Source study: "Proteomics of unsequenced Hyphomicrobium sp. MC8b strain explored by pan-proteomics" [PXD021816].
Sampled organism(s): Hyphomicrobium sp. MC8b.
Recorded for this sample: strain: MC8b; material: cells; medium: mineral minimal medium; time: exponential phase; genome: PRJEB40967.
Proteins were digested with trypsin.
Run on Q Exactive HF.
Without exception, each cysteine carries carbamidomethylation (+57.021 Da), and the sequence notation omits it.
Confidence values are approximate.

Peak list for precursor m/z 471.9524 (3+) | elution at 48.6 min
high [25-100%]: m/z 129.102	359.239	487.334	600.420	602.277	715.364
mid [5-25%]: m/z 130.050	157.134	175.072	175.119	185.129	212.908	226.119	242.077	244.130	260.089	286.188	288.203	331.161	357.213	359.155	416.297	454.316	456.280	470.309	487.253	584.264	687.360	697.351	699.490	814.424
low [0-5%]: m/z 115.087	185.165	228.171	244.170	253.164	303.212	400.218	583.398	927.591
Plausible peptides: {"DSGVKDIVIALRK": "99%"}
Modified residues: none | Formula: C62H112N18O19 | Calculated mass: 1412.8351 Da | Mass error: +0.2 ppm | Explained intensity: 80% | Neutral mass: 1412.835 Da
Labelled peaks: 129.102 -> y1-H2O | 157.134 -> IA-CO internal | 175.072 -> a2 | 185.129 -> IA internal | 228.171 -> VK internal | 242.077 -> b3-H2O | 244.130 -> b5(2+) | 244.170 -> y4(2+) | 260.089 -> b3 | 286.188 -> y2-NH3 | 303.212 -> y2 | 331.161 -> a4 | 357.213 -> KDI internal | 359.155 -> b4 | 400.218 -> GVKD internal | 416.297 -> y3 | 454.316 -> IALR internal | 456.280 -> VKDI internal | 470.309 -> y4-NH3 | 487.253 -> b5 | 487.334 -> y4 | 583.398 -> y5-NH3 | 584.264 -> b6-H2O | 600.420 -> y5 | 602.277 -> b6 | 697.351 -> b7-H2O | 699.490 -> y6 | 715.364 -> b7 | 814.424 -> b8 | 927.591 -> y8